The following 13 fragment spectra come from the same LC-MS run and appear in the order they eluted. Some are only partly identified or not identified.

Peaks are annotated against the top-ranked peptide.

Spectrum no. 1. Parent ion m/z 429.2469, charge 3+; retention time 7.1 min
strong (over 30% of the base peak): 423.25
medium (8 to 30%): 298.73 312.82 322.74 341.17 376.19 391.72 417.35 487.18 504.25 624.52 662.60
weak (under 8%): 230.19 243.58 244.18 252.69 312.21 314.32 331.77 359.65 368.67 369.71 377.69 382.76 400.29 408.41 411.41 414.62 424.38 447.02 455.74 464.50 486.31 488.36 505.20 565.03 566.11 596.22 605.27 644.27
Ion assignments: 252.69 is y2^2, 312.82 is b4^2, 322.74 is y4-H2O^2, 341.17 is b5^2, 376.19 is y1, 382.76 is b6-H2O^2, 391.72 is b6^2, 423.25 is p-H2O^3, 487.18 is b3, 488.36 is b3 13C, 504.25 is y2, 505.20 is y2 13C, 605.27 is y3
Sequences that fit:
1. (+229.16)-EAGHGTQK(+229.16) (99%)
Formula: C49[13C]8H94N14[15N]2O17; Precursor mass error: -0.3 ppm

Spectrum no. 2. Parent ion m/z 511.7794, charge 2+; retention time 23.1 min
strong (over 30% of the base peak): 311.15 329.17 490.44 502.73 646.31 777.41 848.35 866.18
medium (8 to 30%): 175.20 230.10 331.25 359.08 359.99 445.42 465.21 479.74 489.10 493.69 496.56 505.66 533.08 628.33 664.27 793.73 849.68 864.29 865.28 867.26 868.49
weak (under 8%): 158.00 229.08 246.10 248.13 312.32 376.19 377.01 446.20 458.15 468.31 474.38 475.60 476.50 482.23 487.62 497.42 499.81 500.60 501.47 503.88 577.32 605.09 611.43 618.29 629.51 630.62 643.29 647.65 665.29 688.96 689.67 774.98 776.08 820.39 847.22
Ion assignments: 158.00 is y1-NH3, 175.20 is y1, 229.08 is y2-NH3, 246.10 is y2, 331.25 is a1, 359.08 is b1, 490.44 is y4, 502.73 is p-H2O^2, 533.08 is b3, 577.32 is y5, 618.29 is a4, 628.33 is b4-H2O, 629.51 is b4-H2O 13C, 646.31 is b4, 664.27 is y6, 665.29 is y6 13C, 777.41 is b5, 820.39 is a6, 848.35 is b6
Sequences that fit:
1. (+229.16)-ESSLMAR (50%)
2. (+229.16)-ESSIMAR (50%)

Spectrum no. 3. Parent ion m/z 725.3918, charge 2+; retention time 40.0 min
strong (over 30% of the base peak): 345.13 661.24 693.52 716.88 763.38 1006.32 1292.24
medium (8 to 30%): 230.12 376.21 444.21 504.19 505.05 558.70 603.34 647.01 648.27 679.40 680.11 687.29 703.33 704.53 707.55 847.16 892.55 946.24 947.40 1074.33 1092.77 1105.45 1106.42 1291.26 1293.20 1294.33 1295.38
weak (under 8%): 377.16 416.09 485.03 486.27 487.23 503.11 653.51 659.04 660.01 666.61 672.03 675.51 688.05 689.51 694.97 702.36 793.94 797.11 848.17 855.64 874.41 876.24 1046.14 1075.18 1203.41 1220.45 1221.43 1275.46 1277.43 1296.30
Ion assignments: 345.13 is b1, 376.21 is y1, 377.16 is y1 13C, 416.09 is a2, 444.21 is b2, 486.27 is y2-H2O, 504.19 is y2, 505.05 is y2 13C, 603.34 is y3, 687.29 is b4, 763.38 is y4, 847.16 is b5, 848.17 is b5 13C, 874.41 is y5-H2O, 892.55 is y5, 946.24 is b6, 947.40 is b6 13C, 1006.32 is y6, 1074.33 is b7, 1075.18 is b7 13C, 1105.45 is y7, 1106.42 is y7 13C
Sequences that fit:
1. (+229.16)-DVNEC(+57.02)VQK(+229.16) (99%)
Formula: C55[13C]8H106N14[15N]2O20S; Precursor mass error: -0.6 ppm

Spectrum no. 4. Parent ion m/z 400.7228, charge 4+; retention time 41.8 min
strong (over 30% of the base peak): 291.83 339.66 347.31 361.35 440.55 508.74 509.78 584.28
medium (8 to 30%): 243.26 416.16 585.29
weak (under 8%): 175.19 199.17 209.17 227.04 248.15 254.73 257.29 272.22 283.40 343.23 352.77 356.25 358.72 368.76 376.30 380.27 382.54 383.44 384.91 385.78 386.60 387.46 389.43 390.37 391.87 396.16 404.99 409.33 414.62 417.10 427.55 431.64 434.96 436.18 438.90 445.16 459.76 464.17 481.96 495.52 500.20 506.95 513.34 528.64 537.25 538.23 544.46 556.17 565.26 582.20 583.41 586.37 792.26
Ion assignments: 175.19 is y1, 272.22 is y2, 291.83 is y5^2, 339.66 is y9^3, 347.31 is y6-H2O^2, 356.25 is y6^2, 361.35 is b4^2, 416.16 is b1, 417.10 is b1 13C, 440.55 is y8^2, 508.74 is y9^2, 509.78 is b7^2, 513.34 is b2, 538.23 is b8^2, 544.46 is y10^2, 582.20 is y5, 584.28 is b3, 585.29 is b3 13C, 792.26 is b5
Sequences that fit:
1. (+229.16)-WPAHAPEGPRPR (99%)
Formula: C70[13C]4H111N22[15N]O17; Precursor mass error: -0.7 ppm

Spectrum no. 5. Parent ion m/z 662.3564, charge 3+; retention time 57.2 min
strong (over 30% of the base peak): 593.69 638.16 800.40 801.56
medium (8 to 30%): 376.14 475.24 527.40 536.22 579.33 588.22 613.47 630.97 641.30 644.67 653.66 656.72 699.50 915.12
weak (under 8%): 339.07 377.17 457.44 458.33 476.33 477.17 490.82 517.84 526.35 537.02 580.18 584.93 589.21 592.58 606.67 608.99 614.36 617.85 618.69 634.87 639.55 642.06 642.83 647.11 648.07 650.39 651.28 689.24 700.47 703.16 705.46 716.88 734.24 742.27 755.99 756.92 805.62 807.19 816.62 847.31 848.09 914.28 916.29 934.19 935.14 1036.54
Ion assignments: 376.14 is y1, 475.24 is y2, 526.35 is y7^2, 527.40 is b7-H2O^2, 536.22 is b7^2, 588.22 is y3, 593.69 is b8^2, 699.50 is b10^2, 734.24 is b4, 800.40 is y5, 847.31 is b5
Sequences that fit:
1. (+229.16)-ESC(+57.02)QISHNPDIVK(+229.16) (99%)
Formula: C79[13C]8H143N21[15N]2O27S; Precursor mass error: +1.0 ppm

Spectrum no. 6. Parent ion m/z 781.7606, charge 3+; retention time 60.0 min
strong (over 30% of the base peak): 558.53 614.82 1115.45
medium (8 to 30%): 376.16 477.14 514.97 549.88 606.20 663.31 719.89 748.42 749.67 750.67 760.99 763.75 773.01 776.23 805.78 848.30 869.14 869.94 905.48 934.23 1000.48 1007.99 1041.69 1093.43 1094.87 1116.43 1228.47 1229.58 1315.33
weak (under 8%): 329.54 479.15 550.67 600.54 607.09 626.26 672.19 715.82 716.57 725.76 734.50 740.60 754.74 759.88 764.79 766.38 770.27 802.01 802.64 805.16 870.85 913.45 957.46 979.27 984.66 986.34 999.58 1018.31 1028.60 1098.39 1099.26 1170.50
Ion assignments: 376.16 is y1, 477.14 is y2, 479.15 is b6^2, 514.97 is b7^2, 558.53 is y8^2, 606.20 is y3, 607.09 is y3 13C, 614.82 is b9^2, 663.31 is b10^2, 719.89 is b11^2, 748.42 is b12^2, 805.78 is b13^2 or y13-H2O^2, 848.30 is y5, 869.14 is b14^2, 905.48 is y6, 934.23 is b15^2, 957.46 is b6, 979.27 is y16^2, 1000.48 is y7-H2O or a7, 1018.31 is y7, 1115.45 is y8, 1116.43 is y8 13C, 1228.47 is b9, 1229.58 is b9 13C
Sequences that fit:
1. (+229.16)-RSELNQAAEPLGNQETK(+229.16) (99%)
Formula: C93[13C]8H169N27[15N]2O34; Precursor mass error: +0.2 ppm

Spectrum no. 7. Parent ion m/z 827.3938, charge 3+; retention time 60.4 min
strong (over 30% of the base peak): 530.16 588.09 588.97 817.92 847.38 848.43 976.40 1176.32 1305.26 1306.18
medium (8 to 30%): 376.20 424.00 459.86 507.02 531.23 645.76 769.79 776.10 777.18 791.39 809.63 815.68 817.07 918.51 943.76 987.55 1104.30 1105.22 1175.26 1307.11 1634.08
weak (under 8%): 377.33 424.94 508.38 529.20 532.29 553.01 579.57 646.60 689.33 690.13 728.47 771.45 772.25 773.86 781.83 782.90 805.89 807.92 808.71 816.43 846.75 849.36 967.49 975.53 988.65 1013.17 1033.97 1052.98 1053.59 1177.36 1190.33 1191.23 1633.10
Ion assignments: 376.20 is y1, 377.33 is y1 13C, 459.86 is y6^2, 507.02 is y2, 530.16 is b3, 531.23 is b3 13C, 588.09 is y8^2, 645.76 is y9^2, 689.33 is y10^2, 728.47 is b5, 769.79 is y11^2, 781.83 is b12^2, 817.07 is b13^2, 847.38 is y5, 848.43 is y5 13C, 918.51 is y6, 976.40 is y15^2, 987.55 is b16^2, 1052.98 is b17^2, 1175.26 is y8, 1190.33 is b9
Sequences that fit:
1. (+229.16)-NSVPTSQC(+57.02)SDPC(+57.02)APNEMK(+229.16) (99%)
Formula: C95[13C]8H168N26[15N]2O36S3; Precursor mass error: +2.0 ppm

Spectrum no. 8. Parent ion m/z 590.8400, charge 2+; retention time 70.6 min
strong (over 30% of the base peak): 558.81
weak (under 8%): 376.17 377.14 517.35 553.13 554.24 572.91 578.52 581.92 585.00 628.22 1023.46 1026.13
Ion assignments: 581.92 is p-H2O^2
Sequences that fit:
1. (+229.16)-M(+15.99)LIQQFR (90%)
Formula: C50[13C]4H90N13[15N]O13S; Precursor mass error: +1.5 ppm

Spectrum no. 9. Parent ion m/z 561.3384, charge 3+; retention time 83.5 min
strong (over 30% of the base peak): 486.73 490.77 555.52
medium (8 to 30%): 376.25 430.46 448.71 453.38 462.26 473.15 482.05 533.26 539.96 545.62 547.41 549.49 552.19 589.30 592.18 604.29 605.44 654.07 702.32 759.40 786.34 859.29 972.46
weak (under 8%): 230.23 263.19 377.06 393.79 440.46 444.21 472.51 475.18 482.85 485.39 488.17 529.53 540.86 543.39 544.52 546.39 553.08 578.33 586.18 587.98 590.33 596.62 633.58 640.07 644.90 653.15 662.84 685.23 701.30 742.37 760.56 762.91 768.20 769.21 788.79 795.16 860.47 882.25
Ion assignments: 376.25 is y1, 377.06 is y1 13C, 393.79 is b5^2, 448.71 is y6^2, 453.38 is b6-H2O^2, 462.26 is b6^2, 473.15 is b2, 475.18 is y2, 490.77 is b7^2, 539.96 is y8-H2O^2, 547.41 is b8^2, 555.52 is p-H2O^3, 586.18 is b3, 589.30 is y3, 590.33 is y3 13C, 604.29 is b9^2, 654.07 is b10^2 or y10-H2O^2, 662.84 is y10^2, 702.32 is y4, 742.37 is y5-NH3, 759.40 is y5, 760.56 is y5 13C, 786.34 is b5
Sequences that fit:
1. (+229.16)-QDLVTHGINVK(+229.16) (99%)
Formula: C69[13C]8H130N18[15N]2O21; Precursor mass error: +0.3 ppm

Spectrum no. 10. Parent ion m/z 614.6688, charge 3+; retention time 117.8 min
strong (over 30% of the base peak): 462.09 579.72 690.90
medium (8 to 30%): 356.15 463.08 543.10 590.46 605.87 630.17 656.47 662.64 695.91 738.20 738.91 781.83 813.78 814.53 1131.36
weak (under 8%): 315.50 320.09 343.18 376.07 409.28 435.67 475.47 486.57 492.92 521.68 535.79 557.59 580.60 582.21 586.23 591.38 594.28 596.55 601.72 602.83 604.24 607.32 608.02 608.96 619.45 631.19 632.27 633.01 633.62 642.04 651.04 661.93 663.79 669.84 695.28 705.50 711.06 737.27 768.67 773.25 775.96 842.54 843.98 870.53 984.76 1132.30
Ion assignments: 343.18 is b1, 356.15 is b4^2, 435.67 is y8^2, 462.09 is y4, 463.08 is y4 13C, 690.90 is b11^2, 773.25 is y7, 1131.36 is y11, 1132.30 is y11 13C
Sequences that fit:
1. (+229.16)-LRPDFGGPPVDVGMR (99%)
Formula: C79[13C]4H133N22[15N]O22S; Precursor mass error: +1.4 ppm

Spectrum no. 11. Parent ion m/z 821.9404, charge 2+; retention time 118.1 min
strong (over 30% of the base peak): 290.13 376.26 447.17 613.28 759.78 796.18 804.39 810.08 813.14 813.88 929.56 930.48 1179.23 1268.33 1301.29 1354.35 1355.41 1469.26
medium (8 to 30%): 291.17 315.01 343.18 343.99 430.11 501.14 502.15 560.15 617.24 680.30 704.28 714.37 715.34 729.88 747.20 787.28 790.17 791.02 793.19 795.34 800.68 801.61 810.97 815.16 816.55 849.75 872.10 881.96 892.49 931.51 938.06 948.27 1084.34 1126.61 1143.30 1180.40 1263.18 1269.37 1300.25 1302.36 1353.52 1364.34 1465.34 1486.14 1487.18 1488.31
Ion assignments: 290.13 is y2, 343.18 is b1, 430.11 is b2, 501.14 is b3 or y4-NH3, 617.24 is y5, 714.37 is y6, 813.14 is p-H2O^2, 813.88 is p-NH3^2, 929.56 is b6
Sequences that fit:
1. (+229.16)-ISAWQNPVLDDR (99%)
Formula: C70[13C]4H116N19[15N]O22; Precursor mass error: -0.9 ppm

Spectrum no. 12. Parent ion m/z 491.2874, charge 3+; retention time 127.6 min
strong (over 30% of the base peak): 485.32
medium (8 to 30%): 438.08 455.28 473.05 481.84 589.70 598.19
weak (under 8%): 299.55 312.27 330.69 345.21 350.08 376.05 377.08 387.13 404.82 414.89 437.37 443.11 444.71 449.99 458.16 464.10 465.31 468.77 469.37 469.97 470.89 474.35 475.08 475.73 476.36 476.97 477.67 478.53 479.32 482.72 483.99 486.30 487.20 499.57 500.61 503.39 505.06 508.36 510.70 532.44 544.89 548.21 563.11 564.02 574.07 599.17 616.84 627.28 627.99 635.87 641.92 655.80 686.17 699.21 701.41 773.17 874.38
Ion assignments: 438.08 is b6^2, 455.28 is y8^2, 464.10 is a2, 481.84 is y9-H2O^2, 485.32 is p-H2O^3, 563.11 is b3, 598.19 is y5, 599.17 is y5 13C, 699.21 is y6, 874.38 is b6
Sequences that fit:
1. (+229.16)-DFAPLTPNIVR (90%)
Formula: C65[13C]4H111N16[15N]O18; Precursor mass error: +0.4 ppm

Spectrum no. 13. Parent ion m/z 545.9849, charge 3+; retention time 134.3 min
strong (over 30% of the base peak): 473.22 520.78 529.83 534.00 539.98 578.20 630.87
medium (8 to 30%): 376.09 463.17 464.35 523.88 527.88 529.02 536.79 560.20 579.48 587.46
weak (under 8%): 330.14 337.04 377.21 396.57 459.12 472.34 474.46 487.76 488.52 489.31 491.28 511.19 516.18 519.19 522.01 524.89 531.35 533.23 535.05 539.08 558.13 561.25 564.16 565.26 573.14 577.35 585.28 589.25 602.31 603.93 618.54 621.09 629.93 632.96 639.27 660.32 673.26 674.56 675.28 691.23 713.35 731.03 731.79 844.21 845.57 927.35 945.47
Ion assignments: 376.09 is y1, 377.21 is y1 13C, 396.57 is y5^2, 463.17 is y2, 473.22 is b6^2, 520.78 is b7-H2O^2, 529.83 is b7^2, 539.98 is p-H2O^3, 560.20 is y3-H2O, 578.20 is y3, 585.28 is b3, 587.46 is b8^2, 630.87 is b9^2, 673.26 is y4-H2O, 691.23 is y4, 713.35 is b4, 945.47 is b6
Sequences that fit:
1. (+229.16)-IELQMTLDSK(+229.16) (99%)
Formula: C66[13C]8H128N14[15N]2O22S; Precursor mass error: +0.6 ppm

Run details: The study covers Homo sapiens and Mus musculus. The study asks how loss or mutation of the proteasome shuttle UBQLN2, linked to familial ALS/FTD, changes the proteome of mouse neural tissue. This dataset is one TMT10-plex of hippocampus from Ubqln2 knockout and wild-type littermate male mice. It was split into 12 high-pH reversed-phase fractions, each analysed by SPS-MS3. Sample details: material: hippocampus; tmt channels: Ubqln2 knockout and wild type littermates mixed; method: TMT10-plex SPS-MS3, Orbitrap Fusion; fraction: 10. The proteins were cleaved with trypsin. Ion dissociation was performed by CID. Fragments were measured at unit resolution, so match them within 0.5 m/z.